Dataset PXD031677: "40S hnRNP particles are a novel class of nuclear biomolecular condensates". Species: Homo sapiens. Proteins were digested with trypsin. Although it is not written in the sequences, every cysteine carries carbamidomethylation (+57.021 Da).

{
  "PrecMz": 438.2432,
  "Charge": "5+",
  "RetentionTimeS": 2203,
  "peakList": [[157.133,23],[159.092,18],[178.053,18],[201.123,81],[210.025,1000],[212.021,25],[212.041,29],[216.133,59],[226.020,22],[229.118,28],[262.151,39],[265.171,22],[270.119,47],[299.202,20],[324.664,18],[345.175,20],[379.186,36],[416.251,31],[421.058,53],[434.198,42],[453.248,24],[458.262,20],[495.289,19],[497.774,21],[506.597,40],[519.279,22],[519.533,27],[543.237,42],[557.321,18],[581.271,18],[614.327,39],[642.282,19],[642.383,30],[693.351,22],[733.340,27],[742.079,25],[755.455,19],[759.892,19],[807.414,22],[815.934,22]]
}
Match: ISKEVLAGRPLFPHVLCHN (confidence 0.85)
PTMs: only the fixed ones
Intensity explained: 14%
Cleavages seen: 6 of 18
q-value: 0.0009
Specificity: one end was not made by the enzyme
Order not shown by the fragments: I1-S2, K3-E4, A7-V15, L16-C17, H18-N19
Matched peaks: 201.123 b2, 270.119 y2, 543.237 y4, 506.597 y13+++, 807.414 y14-NH3++, 815.934 y14++, 458.262 b4, 557.321 b5